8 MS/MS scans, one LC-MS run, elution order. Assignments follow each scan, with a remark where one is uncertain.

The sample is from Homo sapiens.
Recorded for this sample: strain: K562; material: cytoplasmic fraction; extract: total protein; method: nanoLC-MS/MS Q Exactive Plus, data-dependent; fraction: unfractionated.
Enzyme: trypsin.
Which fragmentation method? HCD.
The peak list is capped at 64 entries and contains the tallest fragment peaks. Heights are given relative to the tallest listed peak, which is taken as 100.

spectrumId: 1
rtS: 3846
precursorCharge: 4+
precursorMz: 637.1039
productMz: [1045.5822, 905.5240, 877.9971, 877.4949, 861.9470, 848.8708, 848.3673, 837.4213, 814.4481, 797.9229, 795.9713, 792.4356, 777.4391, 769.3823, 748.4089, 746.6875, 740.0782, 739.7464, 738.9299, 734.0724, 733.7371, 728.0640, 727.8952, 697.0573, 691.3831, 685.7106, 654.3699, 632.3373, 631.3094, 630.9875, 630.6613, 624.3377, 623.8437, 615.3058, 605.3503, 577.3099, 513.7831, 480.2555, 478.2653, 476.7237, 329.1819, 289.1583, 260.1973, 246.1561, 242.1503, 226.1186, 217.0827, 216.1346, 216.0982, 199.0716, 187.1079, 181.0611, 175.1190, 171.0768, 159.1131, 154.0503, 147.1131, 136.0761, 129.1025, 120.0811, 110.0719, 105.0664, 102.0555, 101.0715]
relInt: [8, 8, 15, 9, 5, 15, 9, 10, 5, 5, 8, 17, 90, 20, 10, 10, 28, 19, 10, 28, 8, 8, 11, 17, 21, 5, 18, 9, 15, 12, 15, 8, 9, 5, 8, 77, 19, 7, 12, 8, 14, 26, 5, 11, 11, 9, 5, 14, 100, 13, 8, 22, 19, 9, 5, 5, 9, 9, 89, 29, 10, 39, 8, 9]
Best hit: SQLQQFSHIKKDVTLSKPSFAR
Conf.: confident
Modified residues: none; Chemical formula: C114H185N33O33; Bonds covered: 12 of 21; Protein match: Zinc finger CCCH domain-containing protein 4 (ZC3H4, Q9UPT8); Taxon: Homo sapiens; Residues whose order the peaks leave open: S1-Q2, S7-I9, K10-T14, S16-K17, S19-F20
Matched peaks: 175.1190: y(1), 246.1561: y(2), 480.2555: y(4), 577.3099: y(5), 289.1583: y(5)²⁺, 792.4356: y(7), 905.5240: y(8), 738.9299: y(13)²⁺, 605.3503: y(16)³⁺, 654.3699: y(17)³⁺, 697.0573: y(18)³⁺, 739.7464: y(19)³⁺, 777.4391: y(20)³⁺, 216.0982: b(2), 329.1819: b(3), 199.0716: b(2)-NH3, 216.1346: internal SK, 242.1503: internal QL, 101.0715: Imm-Q, 110.0719: Imm-H, 120.0811: Imm-F, 740.0782: y(19)³⁺ M+1

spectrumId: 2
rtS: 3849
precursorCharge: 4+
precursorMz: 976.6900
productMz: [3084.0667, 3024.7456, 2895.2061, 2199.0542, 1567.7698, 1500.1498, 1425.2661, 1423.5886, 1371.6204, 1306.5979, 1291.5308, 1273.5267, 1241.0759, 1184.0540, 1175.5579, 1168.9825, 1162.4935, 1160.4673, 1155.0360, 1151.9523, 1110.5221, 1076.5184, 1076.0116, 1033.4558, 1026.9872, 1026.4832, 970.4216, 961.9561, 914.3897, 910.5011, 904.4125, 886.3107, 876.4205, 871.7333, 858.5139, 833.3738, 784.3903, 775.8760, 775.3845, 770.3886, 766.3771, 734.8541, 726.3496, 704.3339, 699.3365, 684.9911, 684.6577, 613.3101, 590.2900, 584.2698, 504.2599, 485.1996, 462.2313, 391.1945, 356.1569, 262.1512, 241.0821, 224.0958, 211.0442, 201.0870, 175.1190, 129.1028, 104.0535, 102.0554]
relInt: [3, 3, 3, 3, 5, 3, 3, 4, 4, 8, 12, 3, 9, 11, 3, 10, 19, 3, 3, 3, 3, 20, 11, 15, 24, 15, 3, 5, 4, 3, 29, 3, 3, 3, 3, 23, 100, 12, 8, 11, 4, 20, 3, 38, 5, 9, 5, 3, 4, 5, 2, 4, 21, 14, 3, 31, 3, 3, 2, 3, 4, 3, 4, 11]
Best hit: KAKQEPEVNGGSGDAVPSGNEVSENMEEEAENQAESR isolated at M+1
Conf.: fairly confident
Modified residues: none; Chemical formula: C155H248N48O68S; Bonds covered: 22 of 36; Protein match: Nuclear autoantigenic sperm protein (NASP, P49321); Taxon: Homo sapiens; Residues whose order the peaks leave open: K1-V8, N9-S12, G13-D14, P17-S18, G19-N20, S23-E24
Matched peaks: 175.1190: y(1), 262.1512: y(2), 391.1945: y(3), 462.2313: y(4), 590.2900: y(5), 704.3339: y(6), 833.3738: y(7), 904.4125: y(8), 1033.4558: y(9), 1162.4935: y(10), 1291.5308: y(11), 910.5011: b(8), 613.3101: b(12)²⁺, 699.3365: b(14)²⁺, 734.8541: b(15)²⁺, 1567.7698: b(16), 784.3903: b(16)²⁺, 876.4205: b(18)²⁺, 961.9561: b(20)²⁺, 1026.4832: b(21)²⁺, 684.6577: b(21)³⁺, 1076.0116: b(22)²⁺, 1184.0540: b(24)²⁺, 1241.0759: b(25)²⁺, 1306.5979: b(26)²⁺, 1500.1498: b(29)²⁺, 1273.5267: y(11)-H2O, 504.2599: b(9)-NH3²⁺, 726.3496: b(15)-NH3²⁺, 775.3845: b(16)-H2O²⁺, 775.8760: b(16)-NH3²⁺, 1110.5221: b(23)-H2O²⁺, 1175.5579: b(24)-NH3²⁺, 201.0870: internal EA, 356.1569: internal PSGN, 485.1996: internal PSGNE, 584.2698: internal PSGNEV, 102.0554: Imm-E, 104.0535: Imm-M, 684.9911: b(21)³⁺ M+1, 1026.9872: b(21)²⁺ M+1, 1076.5184: b(22)²⁺ M+1

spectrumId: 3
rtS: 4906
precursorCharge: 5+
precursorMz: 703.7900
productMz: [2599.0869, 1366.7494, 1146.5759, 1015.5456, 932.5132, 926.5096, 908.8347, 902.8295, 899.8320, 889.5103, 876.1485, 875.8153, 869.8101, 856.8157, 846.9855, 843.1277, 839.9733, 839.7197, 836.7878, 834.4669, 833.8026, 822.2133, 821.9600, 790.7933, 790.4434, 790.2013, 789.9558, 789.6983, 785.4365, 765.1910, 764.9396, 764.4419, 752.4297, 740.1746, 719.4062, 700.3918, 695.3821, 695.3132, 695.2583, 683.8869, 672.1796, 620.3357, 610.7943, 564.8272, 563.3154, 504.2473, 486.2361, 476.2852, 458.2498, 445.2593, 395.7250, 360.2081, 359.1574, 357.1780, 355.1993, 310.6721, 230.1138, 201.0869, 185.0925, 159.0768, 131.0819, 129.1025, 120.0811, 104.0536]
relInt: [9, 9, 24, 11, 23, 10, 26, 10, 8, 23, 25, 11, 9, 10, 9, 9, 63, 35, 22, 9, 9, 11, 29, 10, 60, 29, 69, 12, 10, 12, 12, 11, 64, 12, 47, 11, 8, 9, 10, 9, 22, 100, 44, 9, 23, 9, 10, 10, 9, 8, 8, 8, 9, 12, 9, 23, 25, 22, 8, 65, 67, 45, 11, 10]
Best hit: SAAETVTKGGIMLPEKSQGKVLQ(+0.98)ATVVAVGSGSKGK
Conf.: tentative
Not ruled out: SAAETVTKGGIMLPEKSQ(+0.98)GKVLQATVVAVGSGSKGK (doubtful); SAAETVTKGGIMLPEKSQGKVLQATVVAVGSGSKGK isolated at M+1 (doubtful)
Protein match: 10 kDa heat shock protein, mitochondrial (HSPE1, P61604); Taxon: Homo sapiens
Matched peaks (first sequence): 476.2852: y(5), 563.3154: y(6), 620.3357: y(7), 310.6721: y(7)²⁺, 719.4062: y(8), 360.2081: y(8)²⁺, 790.4434: y(9), 395.7250: y(9)²⁺, 889.5103: y(10), 445.2593: y(10)²⁺, 672.1796: y(34)⁵⁺, 159.0768: b(2), 230.1138: b(3), 359.1574: b(4), 1015.5456: b(11), 1146.5759: b(12), 843.1277: b(25)³⁺, 876.1485: b(26)³⁺, 129.1025: y(1)-H2O, 131.0819: a(2), 700.3918: parent-NH3⁵⁺, 201.0869: internal AE, 355.1993: internal PEK, 104.0536: Imm-M

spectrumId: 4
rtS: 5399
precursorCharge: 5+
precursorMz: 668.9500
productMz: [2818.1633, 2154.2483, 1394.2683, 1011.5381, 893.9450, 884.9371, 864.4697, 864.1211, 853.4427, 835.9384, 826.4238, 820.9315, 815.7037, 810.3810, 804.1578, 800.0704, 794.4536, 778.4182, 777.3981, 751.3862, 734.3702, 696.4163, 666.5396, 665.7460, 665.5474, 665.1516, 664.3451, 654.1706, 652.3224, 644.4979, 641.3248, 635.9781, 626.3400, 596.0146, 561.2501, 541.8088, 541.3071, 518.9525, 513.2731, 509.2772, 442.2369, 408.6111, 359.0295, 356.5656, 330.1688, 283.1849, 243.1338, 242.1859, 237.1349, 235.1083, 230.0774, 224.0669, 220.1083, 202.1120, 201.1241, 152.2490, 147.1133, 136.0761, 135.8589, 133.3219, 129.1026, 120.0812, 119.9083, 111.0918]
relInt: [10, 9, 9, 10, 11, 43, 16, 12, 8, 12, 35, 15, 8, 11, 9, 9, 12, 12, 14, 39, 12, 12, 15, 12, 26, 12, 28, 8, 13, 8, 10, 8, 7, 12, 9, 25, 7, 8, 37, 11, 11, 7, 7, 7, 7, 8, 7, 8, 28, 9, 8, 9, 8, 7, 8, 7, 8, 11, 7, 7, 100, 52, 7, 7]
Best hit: SRGFGFVLFKESESVDKVMDQKEHKLNGK isolated at M+1
Conf.: fairly confident
Modified residues: none; Chemical formula: C148H235N41O45S; Bonds covered: 11 of 28; Protein match: Heterogeneous nuclear ribonucleoprotein D0 (HNRNPD, Q14103); Taxon: Homo sapiens; Residues whose order the peaks leave open: S1-F6, E11-V15, K17-V18, M19-D20, Q21-E23, H24-G28
Matched peaks: 147.1133: y(1), 696.4163: y(6), 541.3071: y(9)²⁺, 664.3451: y(11)²⁺, 518.9525: y(13)³⁺, 734.3702: y(19)³⁺, 652.3224: b(6), 751.3862: b(7), 864.4697: b(8), 1011.5381: b(9), 835.9384: b(15)²⁺, 129.1026: y(1)-H2O, 826.4238: y(14)-H2O²⁺, 626.3400: b(11)-NH3²⁺, 777.3981: b(14)-H2O²⁺, 884.9371: b(16)-NH3²⁺, 665.1516: parent-H2O⁵⁺, 120.0812: Imm-F, 541.8088: y(9)²⁺ M+1

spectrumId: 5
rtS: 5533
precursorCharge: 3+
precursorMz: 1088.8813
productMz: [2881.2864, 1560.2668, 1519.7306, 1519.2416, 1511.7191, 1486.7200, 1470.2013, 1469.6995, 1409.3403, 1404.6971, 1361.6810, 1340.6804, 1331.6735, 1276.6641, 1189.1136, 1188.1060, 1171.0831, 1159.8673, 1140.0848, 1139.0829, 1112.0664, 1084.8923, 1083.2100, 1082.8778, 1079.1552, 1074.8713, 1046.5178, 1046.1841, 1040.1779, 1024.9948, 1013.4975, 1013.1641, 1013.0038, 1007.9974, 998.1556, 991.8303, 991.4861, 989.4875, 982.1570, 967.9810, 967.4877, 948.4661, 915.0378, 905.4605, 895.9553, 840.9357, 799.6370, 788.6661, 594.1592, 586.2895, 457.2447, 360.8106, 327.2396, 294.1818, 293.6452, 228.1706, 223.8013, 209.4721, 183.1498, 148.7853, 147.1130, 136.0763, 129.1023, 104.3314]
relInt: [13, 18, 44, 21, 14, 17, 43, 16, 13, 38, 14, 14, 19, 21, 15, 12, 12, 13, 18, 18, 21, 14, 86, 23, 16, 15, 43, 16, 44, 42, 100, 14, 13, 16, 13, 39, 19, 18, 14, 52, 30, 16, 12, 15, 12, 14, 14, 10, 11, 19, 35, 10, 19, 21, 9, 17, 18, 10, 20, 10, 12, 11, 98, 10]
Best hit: KVVGC(+57.02)SC(+57.02)VVVKDYGKESQAKDVIEEYFK
Conf.: fairly confident
Modified residues: carbamidomethylation on C5 and carbamidomethylation on C7; Chemical formula: C144H230N36O46S2; Bonds covered: 13 of 27; Protein match: Small ribosomal subunit protein eS12 (RPS12, P25398); Taxon: Homo sapiens; Residues whose order the peaks leave open: G4-V8, V10-K11, Y13-S17, Q18-K20, D21-E24
Matched peaks: 147.1130: y(1), 294.1818: y(2), 457.2447: y(3), 586.2895: y(4), 293.6452: y(4)²⁺, 967.4877: y(16)²⁺, 1024.9948: y(17)²⁺, 1188.1060: y(20)²⁺, 1469.6995: y(25)²⁺, 1519.2416: y(26)²⁺, 1013.1641: y(26)³⁺, 1046.1841: y(27)³⁺, 228.1706: b(2), 327.2396: b(3), 989.4875: b(9), 1331.6735: b(12), 948.4661: b(17)²⁺, 1112.0664: b(20)²⁺, 1404.6971: b(25)²⁺, 129.1023: y(1)-H2O, 1560.2668: y(27)-NH3²⁺, 895.9553: b(16)-H2O²⁺, 1082.8778: parent-H2O³⁺, 1083.2100: parent-NH3³⁺, 136.0763: Imm-Y, 967.9810: y(16)²⁺ M+1, 1046.5178: y(27)³⁺ M+1, 1470.2013: y(25)²⁺ M+1, 1519.7306: y(26)²⁺ M+1

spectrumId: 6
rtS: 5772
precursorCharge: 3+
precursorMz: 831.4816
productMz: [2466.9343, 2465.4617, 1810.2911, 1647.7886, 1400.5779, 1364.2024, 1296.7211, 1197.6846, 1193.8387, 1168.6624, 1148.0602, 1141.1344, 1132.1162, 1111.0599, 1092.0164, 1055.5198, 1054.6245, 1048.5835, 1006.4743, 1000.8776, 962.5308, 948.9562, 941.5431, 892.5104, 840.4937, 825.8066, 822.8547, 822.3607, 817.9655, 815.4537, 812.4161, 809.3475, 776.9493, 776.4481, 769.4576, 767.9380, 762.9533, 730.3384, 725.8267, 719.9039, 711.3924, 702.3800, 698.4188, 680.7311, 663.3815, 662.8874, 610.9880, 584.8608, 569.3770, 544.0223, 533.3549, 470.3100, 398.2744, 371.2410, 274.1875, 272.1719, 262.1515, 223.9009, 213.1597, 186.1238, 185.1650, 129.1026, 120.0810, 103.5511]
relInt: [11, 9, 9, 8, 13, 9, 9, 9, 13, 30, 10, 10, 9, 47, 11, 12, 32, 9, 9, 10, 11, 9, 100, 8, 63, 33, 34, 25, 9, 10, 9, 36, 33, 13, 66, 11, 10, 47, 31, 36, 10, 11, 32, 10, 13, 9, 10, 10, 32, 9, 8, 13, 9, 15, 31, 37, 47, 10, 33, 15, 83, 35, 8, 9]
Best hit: VIGKGGKTVNELQNLTAAEVVVPR
Conf.: confident
Modified residues: none; Chemical formula: C109H190N32O34; Bonds covered: 13 of 23; Protein match: Insulin-like growth factor 2 mRNA-binding protein 1 (IGF2BP1, Q9NZI8); Taxon: Homo sapiens; Residues whose order the peaks leave open: V1-I2, G3-K4, G5-L12, P23-R24
Matched peaks: 272.1719: y(2), 371.2410: y(3), 186.1238: y(3)²⁺, 470.3100: y(4), 569.3770: y(5), 698.4188: y(6), 769.4576: y(7), 840.4937: y(8), 941.5431: y(9), 1054.6245: y(10), 1168.6624: y(11), 1296.7211: y(12), 213.1597: b(2), 398.2744: b(4), 662.8874: b(13)²⁺, 719.9039: b(14)²⁺, 776.4481: b(15)²⁺, 962.5308: b(19)²⁺, 1132.1162: y(22)-NH3²⁺, 711.3924: b(14)-NH3²⁺, 767.9380: b(15)-NH3²⁺, 817.9655: b(16)-H2O²⁺, 185.1650: a(2), 825.8066: parent-NH3³⁺

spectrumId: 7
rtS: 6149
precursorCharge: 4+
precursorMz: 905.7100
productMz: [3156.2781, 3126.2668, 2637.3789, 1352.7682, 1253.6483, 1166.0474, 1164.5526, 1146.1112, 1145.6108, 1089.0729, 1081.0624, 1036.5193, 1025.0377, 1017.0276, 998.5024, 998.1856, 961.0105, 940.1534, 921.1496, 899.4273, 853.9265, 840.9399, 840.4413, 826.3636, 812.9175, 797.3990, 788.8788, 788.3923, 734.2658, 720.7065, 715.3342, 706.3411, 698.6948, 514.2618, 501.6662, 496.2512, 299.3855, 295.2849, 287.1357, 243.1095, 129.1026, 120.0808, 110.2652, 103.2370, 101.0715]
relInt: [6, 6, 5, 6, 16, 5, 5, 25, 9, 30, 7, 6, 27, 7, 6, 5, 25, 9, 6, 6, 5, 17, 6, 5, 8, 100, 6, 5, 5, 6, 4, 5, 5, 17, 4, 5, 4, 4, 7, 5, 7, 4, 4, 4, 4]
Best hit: SAGGQLNSSGPSASQLQQLQMQLQLERQHAQAAR isolated at M+1
Conf.: tentative
Not ruled out: SAGGQLNSSGPSASQ(+0.98)LQQLQMQLQLERQHAQAAR (doubtful)
Matched peaks (first sequence): 840.4413: y(14)²⁺, 961.0105: y(16)²⁺, 1025.0377: y(17)²⁺, 1089.0729: y(18)²⁺, 1145.6108: y(19)²⁺, 514.2618: b(6), 715.3342: b(8), 496.2512: b(6)-H2O, 243.1095: internal GGQ, 287.1357: internal ASQ, 101.0715: Imm-Q, 840.9399: y(14)²⁺ M+1, 1146.1112: y(19)²⁺ M+1

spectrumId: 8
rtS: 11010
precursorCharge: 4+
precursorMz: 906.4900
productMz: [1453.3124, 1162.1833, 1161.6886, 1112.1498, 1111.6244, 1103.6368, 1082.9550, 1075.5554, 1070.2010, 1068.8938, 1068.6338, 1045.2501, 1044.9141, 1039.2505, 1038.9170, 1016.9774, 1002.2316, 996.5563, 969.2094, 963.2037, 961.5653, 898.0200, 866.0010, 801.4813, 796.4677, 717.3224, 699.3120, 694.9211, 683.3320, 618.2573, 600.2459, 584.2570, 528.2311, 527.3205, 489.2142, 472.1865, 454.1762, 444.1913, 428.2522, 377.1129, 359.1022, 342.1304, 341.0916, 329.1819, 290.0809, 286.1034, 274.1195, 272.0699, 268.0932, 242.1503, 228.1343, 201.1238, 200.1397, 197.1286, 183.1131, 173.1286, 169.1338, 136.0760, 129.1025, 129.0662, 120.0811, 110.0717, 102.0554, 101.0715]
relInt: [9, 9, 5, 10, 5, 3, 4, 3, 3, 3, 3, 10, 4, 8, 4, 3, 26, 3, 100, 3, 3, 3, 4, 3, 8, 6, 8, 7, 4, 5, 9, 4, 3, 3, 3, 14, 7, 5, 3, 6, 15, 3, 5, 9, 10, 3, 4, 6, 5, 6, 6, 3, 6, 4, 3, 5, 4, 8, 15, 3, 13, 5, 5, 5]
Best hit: EC(+57.02)SLQVPEDELVSTLKQLVSEKLNVPVRQQR isolated at M+1
Conf.: fairly confident
Modified residues: carbamidomethylation on C2; Chemical formula: C155H265N45O52S; Bonds covered: 9 of 30; Protein match: Ubiquitin-like protein 4A (UBL4A, P11441); Taxon: Homo sapiens; Residues whose order the peaks leave open: E1-C2, P7-L11, T14-L15, K16-R31
Matched peaks: 961.5653: y(16)²⁺, 1068.6338: y(18)²⁺, 1112.1498: y(19)²⁺, 1161.6886: y(20)²⁺, 1453.3124: y(25)²⁺, 969.2094: y(25)³⁺, 1002.2316: y(26)³⁺, 1044.9141: y(27)³⁺, 1111.6244: y(29)³⁺, 290.0809: b(2), 377.1129: b(3), 618.2573: b(5), 717.3224: b(6), 1103.6368: y(19)-NH3²⁺, 272.0699: b(2)-H2O, 359.1022: b(3)-H2O, 472.1865: b(4)-H2O, 600.2459: b(5)-H2O, 699.3120: b(6)-H2O, 102.0554: a(1), 169.1338: internal VP-CO, 173.1286: internal SL-CO, 183.1131: internal SL-H2O, 197.1286: internal VP, 200.1397: internal QV-CO, 201.1238: internal SL, 228.1343: internal QV, 242.1503: internal LQ, 329.1819: internal SLQ, 342.1304: internal PED, 428.2522: internal SLQV, 489.2142: internal C(+57.02)SLQ, 584.2570: internal PEDEL, 101.0715: Imm-Q, 1045.2501: y(27)³⁺ M+1, 1162.1833: y(20)²⁺ M+1